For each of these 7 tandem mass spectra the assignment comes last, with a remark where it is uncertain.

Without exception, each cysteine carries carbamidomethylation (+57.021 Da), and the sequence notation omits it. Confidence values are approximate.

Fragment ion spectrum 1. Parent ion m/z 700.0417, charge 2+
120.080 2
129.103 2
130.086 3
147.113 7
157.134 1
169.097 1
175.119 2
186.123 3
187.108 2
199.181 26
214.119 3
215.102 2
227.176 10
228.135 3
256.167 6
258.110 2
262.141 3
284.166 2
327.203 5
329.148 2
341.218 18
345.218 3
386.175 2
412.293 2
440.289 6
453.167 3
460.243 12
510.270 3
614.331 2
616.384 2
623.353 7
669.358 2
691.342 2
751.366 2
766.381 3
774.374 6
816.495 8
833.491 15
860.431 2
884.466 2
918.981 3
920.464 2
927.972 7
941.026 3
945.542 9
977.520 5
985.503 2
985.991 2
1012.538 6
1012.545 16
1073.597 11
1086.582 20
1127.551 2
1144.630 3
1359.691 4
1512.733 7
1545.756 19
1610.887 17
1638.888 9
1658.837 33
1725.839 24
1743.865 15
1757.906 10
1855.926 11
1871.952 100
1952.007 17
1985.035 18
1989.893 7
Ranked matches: no reliable match

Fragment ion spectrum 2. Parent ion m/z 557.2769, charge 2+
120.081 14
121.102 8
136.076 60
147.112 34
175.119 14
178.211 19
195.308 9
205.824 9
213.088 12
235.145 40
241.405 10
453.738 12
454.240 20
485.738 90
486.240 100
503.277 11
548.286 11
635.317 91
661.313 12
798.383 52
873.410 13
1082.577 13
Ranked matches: no reliable match

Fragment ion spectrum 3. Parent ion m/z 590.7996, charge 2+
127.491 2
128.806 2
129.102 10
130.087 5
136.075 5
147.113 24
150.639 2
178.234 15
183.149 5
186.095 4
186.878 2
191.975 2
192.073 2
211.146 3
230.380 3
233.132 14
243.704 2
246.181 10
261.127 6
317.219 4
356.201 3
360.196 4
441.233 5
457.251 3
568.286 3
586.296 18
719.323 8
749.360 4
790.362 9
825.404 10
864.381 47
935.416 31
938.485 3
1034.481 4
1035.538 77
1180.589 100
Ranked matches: unknown

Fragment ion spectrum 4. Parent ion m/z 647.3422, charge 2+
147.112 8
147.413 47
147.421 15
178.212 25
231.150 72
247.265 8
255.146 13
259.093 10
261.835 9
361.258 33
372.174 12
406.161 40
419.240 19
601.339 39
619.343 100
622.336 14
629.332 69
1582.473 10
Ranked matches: not identified

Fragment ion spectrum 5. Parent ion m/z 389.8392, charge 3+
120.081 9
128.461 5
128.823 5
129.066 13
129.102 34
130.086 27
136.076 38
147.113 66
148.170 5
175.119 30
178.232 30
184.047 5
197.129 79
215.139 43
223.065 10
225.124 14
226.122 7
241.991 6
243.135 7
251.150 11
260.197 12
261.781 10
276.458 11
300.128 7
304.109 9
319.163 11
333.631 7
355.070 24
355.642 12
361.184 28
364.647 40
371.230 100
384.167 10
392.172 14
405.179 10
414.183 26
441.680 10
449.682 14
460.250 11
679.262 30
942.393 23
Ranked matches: unknown

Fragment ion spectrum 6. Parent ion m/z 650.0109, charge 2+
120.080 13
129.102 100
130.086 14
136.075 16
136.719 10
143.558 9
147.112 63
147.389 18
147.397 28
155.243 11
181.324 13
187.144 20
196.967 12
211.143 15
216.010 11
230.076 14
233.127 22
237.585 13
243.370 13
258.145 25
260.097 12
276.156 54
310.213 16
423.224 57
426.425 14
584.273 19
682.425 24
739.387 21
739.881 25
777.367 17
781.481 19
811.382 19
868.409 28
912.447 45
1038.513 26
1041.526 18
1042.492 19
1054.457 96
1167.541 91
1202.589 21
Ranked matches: no confident match

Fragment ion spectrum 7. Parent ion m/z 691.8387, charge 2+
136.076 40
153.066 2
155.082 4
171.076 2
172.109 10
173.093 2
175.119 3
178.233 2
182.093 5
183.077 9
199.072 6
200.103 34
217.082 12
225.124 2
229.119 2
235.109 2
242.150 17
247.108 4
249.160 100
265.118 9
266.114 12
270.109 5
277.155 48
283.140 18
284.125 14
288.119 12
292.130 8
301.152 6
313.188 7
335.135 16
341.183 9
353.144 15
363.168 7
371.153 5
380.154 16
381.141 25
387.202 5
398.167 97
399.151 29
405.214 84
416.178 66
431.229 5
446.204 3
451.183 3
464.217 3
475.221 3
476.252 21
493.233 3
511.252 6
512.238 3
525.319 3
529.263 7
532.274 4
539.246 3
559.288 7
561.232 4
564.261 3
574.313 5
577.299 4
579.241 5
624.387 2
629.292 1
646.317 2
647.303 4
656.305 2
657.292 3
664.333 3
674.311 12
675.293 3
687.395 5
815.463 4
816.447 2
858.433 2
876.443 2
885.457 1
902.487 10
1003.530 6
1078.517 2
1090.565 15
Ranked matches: {"EYSTSQLNWVR": "very likely, 90%"}
Mods: none
Explained intensity: 10%
Residues the ladder does not order: E1-Y2, S5-Q6, N8-V10
Annotation: 136.076 [imm Y], 175.119 [y1], 265.118 [a2], 574.313 [y4], 687.395 [y5], 885.457 [y7-NH3], 902.487 [y7], 1003.530 [y8], 1090.565 [y9]

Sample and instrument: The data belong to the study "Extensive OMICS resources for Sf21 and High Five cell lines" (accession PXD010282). Species listed for the study: Spodoptera frugiperda and Trichoplusia ni. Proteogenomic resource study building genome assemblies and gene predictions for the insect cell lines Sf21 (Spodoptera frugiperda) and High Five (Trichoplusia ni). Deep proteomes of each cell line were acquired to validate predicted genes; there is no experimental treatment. The proteins had been digested by trypsin. Processing: isotope clusters collapsed and converted to charge 1; other peaks left as measured.